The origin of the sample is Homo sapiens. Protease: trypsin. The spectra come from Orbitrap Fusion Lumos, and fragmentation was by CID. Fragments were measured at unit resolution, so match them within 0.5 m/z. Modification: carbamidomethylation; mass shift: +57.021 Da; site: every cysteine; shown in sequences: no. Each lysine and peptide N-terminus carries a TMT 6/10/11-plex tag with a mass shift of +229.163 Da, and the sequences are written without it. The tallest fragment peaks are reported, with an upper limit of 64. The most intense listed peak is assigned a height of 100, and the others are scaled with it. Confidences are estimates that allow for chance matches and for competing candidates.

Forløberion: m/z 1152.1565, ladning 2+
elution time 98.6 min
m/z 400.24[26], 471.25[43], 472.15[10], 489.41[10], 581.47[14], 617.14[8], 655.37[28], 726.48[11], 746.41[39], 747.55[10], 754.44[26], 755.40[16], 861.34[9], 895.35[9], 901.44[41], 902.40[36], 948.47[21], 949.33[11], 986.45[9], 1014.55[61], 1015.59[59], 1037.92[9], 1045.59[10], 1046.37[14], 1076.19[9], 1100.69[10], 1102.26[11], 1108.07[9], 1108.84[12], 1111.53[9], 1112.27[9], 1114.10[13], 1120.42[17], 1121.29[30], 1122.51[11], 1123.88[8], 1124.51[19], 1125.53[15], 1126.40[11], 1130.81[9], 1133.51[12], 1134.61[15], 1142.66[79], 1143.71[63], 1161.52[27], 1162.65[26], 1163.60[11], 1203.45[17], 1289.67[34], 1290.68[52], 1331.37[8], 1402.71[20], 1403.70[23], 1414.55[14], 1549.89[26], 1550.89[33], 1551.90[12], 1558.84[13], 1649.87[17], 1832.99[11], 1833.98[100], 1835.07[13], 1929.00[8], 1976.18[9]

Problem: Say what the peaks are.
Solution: y2 +LK at 489.41, y4 +EQ at 746.41, y5 +D at 861.34, y6 +S at 948.47, y7 +P at 1045.59, y8 +P at 1142.66, y9 +F at 1289.67, y10 +I at 1402.71, y11 +F at 1549.89, y14 +PSV at 1832.99, b2 +VA at 400.24, b3 +A at 471.25, b5 +PS at 655.37, b6 +V at 754.44, b7 +F at 901.44, b8 +I at 1014.55, b9 +F at 1161.52, y8-H2O at 1124.51, a6 at 726.48, b3 iso1 at 472.15, y4 iso1 at 747.55, b6 iso1 at 755.40, y6 iso1 at 949.33, y8 iso1 at 1143.71

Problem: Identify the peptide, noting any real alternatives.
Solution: VAAPSVFIFPPSDEQLK [secure]